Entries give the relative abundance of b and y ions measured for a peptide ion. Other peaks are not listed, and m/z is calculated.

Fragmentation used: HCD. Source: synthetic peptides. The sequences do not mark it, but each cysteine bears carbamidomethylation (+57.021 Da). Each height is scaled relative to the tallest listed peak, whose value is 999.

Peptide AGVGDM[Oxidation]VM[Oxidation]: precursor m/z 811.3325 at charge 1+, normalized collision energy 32
- 265.122 : 999 "y2"
- 166.053 : 879 "y1"
- 547.218 : 679 "b6"
- 646.286 : 450 "b7"
- 412.157 : 320 "y3"
- 584.205 : 320 "y5"
- 400.183 : 300 "b5"

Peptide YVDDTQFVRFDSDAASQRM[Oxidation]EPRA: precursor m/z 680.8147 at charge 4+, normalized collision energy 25
- 820.040 : 999 "y21 3+"
- 263.139 : 242 "b2"
- 853.063 : 129 "y22 3+"
- 781.698 : 81 "y20 3+"
- 743.355 : 64 "y19 3+"
- 343.209 : 48 "y3"
- 378.166 : 32 "b3"
- 566.780 : 32 "y10 2+"
- 666.987 : 32 "y17 3+"
- 709.673 : 32 "y18 3+"
- 584.941 : 16 "y15 3+"
- 617.964 : 16 "y16 3+"
- 667.810 : 16 "y12 2+"

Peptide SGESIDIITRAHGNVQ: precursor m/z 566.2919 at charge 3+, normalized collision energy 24
- 712.386 : 999 "y13 2+"
- 776.908 : 500 "y14 2+"
- 145.061 : 380 "b2"
- 612.328 : 300 "y11 2+"
- 805.418 : 280 "y15 2+"
- 274.103 : 270 "b3"
- 668.870 : 240 "y12 2+"
- 775.900 : 240 "b15 2+"
- 147.076 : 210 "y1"
- 726.365 : 120 "b14 2+"
- 554.815 : 80 "y10 2+"
- 361.135 : 70 "b4"
- 554.268 : 50 "y5"
- 417.209 : 40 "y4"
- 498.273 : 40 "y9 2+"
- 246.145 : 30 "y2"
- 882.454 : 30 "y8"
- 474.219 : 20 "b5"
- 640.833 : 20 "b12 2+"
- 995.538 : 20 "y9"
- 441.731 : 10 "y8 2+"
- 589.246 : 10 "b6"

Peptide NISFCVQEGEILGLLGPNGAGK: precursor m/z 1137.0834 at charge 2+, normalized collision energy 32
- 600.310 : 999 "y7"
- 883.500 : 539 "y10"
- 713.394 : 450 "y8"
- 1295.732 : 350 "y14"
- 228.134 : 340 "b2"
- 543.289 : 330 "y6"
- 996.584 : 310 "y11"
- 1424.774 : 190 "y15"
- 1552.833 : 190 "y16"
- 826.478 : 140 "y9"
- 1109.668 : 140 "y12"
- 332.193 : 120 "y4"
- 315.166 : 100 "b3"
- 1651.901 : 90 "y17"
- 1811.932 : 80 "y18"
- 622.265 : 70 "b5"
- 721.334 : 60 "b6"
- 204.134 : 50 "y2"
- 275.171 : 50 "y3"
- 1238.710 : 50 "y13"
- 1390.667 : 40 "b12"
- 446.236 : 30 "y5"

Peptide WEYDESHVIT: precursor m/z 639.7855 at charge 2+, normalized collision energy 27
- 963.442 : 999 "y8"
- 316.129 : 819 "b2"
- 523.714 : 450 "b8 2+"
- 1046.421 : 300 "b8"
- 1092.484 : 300 "y9"
- 474.180 : 260 "b7 2+"
- 800.378 : 200 "y7"
- 233.150 : 170 "y2"
- 947.353 : 170 "b7"
- 120.066 : 160 "y1"
- 580.256 : 120 "b9 2+"
- 685.352 : 80 "y6"
- 556.309 : 70 "y5"
- 1159.505 : 70 "b9"
- 469.277 : 60 "y4"
- 479.193 : 50 "b3"
- 594.219 : 30 "b4"

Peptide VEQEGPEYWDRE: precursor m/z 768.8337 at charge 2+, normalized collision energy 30
- 1051.448 : 999 "y8"
- 994.427 : 579 "y7"
- 768.331 : 549 "y5"
- 1180.491 : 480 "y9"
- 605.268 : 450 "y4"
- 229.118 : 350 "b2"
- 1308.549 : 250 "y10"
- 419.188 : 240 "y3"
- 357.177 : 210 "b3"
- 304.162 : 200 "y2"
- 486.219 : 120 "b4"
- 497.717 : 90 "y7 2+"
- 526.228 : 80 "y8 2+"
- 148.060 : 60 "y1"
- 654.778 : 60 "y10 2+"
- 897.374 : 60 "y6"
- 543.241 : 40 "b5"
- 1437.592 : 30 "y11"
- 719.299 : 20 "y11 2+"

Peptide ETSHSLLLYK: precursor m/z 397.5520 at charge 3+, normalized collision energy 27
- 310.176 : 999 "y2"
- 423.260 : 869 "y3"
- 147.113 : 579 "y1"
- 536.344 : 450 "y4"
- 480.779 : 200 "y8 2+"
- 437.263 : 130 "y7 2+"
- 736.460 : 100 "y6"
- 531.303 : 80 "y9 2+"
- 212.134 : 70 "y3 2+"
- 268.676 : 70 "y4 2+"
- 649.428 : 30 "y5"
- 455.188 : 20 "b4"
- 542.221 : 20 "b5"
- 655.305 : 20 "b6"
- 231.098 : 10 "b2"
- 768.389 : 10 "b7"

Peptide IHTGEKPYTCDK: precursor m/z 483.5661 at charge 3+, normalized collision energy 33
- 783.334 : 999 "y6"
- 251.150 : 939 "b2"
- 599.774 : 849 "y10 2+"
- 392.171 : 589 "y6 2+"
- 523.218 : 450 "y4"
- 686.281 : 400 "y5"
- 147.113 : 270 "y1"
- 422.170 : 190 "y3"
- 549.250 : 180 "y9 2+"
- 668.304 : 160 "y11 2+"
- 456.218 : 120 "y7 2+"
- 262.140 : 100 "y2"
- 352.198 : 100 "b3"
- 538.262 : 70 "b5"
- 911.429 : 70 "y7"
- 666.357 : 40 "b6"
- 409.219 : 30 "b4"
- 651.793 : 30 "b11 2+"
- 1097.493 : 30 "y9"
- 520.740 : 20 "y8 2+"
- 1198.541 : 20 "y10"
- 382.208 : 10 "b7 2+"
- 514.264 : 10 "b9 2+"
- 1040.472 : 10 "y8"

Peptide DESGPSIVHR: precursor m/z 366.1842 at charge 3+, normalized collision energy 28
- 354.711 : 999 "y6 2+"
- 411.246 : 819 "y3"
- 611.362 : 559 "y5"
- 383.222 : 430 "y7 2+"
- 312.178 : 400 "y2"
- 524.330 : 330 "y4"
- 245.077 : 310 "b2"
- 175.119 : 290 "y1"
- 426.738 : 220 "y8 2+"
- 708.415 : 130 "y6"
- 306.185 : 90 "y5 2+"
- 206.127 : 60 "y3 2+"
- 262.669 : 40 "y4 2+"
- 156.593 : 30 "y2 2+"
- 332.109 : 20 "b3"
- 765.437 : 20 "y7"

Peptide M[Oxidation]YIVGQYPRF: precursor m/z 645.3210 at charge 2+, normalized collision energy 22
- 866.452 : 999 "y7"
- 767.383 : 819 "y6"
- 424.190 : 789 "b3"
- 311.106 : 509 "b2"
- 979.536 : 470 "y8"
- 523.258 : 220 "b4"
- 419.240 : 200 "y3"
- 582.303 : 160 "y4"
- 710.362 : 80 "y5"
- 871.402 : 80 "b7"
- 708.339 : 60 "b6"
- 1142.599 : 50 "y9"
- 166.086 : 40 "y1"
- 562.781 : 40 "b9 2+"
- 580.280 : 40 "b5"
- 322.187 : 20 "y2"
- 490.272 : 20 "y8 2+"
- 571.803 : 20 "y9 2+"